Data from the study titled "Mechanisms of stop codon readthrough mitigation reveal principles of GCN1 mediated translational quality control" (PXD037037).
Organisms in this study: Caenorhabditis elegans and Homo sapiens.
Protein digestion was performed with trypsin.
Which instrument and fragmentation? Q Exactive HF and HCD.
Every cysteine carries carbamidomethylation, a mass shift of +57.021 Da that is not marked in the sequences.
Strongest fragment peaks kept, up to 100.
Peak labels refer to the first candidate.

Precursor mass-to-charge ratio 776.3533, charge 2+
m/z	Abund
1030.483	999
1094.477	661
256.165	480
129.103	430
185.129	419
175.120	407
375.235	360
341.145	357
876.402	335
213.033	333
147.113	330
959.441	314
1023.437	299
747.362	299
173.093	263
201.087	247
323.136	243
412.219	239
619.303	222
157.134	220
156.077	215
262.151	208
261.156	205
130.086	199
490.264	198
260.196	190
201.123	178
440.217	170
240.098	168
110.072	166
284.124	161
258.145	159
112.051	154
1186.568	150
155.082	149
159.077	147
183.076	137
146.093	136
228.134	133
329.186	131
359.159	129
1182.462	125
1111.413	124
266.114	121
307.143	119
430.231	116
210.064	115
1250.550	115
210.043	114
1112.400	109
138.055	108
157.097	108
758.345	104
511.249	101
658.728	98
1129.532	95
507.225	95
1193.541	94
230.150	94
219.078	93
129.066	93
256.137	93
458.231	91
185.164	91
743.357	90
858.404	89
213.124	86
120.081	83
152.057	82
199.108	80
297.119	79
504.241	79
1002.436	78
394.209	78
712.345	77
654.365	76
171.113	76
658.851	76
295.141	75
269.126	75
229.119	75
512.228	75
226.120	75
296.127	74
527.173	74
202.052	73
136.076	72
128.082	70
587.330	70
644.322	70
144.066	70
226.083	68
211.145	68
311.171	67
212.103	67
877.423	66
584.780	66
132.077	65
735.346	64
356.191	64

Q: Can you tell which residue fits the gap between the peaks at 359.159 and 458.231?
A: A residue mass of 99.068, that of valine (V), matches the observed gap of 99.072.

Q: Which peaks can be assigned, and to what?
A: y1 +R at 175.120 | y2 +S at 262.151 | y3 +L at 375.235 | y4 +D at 490.264 | y5 +E at 619.303 | y6 +Q at 747.362 | y7 +E at 876.402 | y8 +M(+15.99) at 1023.437 | y8²⁺ at 512.228 | y9 +A at 1094.477 | y10 +V at 1193.541 | y11 +G at 1250.550 | b2 +EA at 201.087 | b4 +TG at 359.159 | b5 +V at 458.231 | y7-H2O at 858.404 | y8-CH4SO at 959.441 | y9-CH4SO at 1030.483 | y11-CH4SO at 1186.568 | b2-H2O at 183.076 | b3-H2O at 284.124 | b4-H2O at 341.145 | b5-H2O at 440.217 | b6-H2O at 511.249 | a2 at 173.093 | a5 at 430.231 | internal GVA at 228.134 | internal TGV at 258.145

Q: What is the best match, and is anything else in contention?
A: EATGVAM(+15.99)EQEDLSR
How sure: 0.99

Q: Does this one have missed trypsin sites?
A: It has none.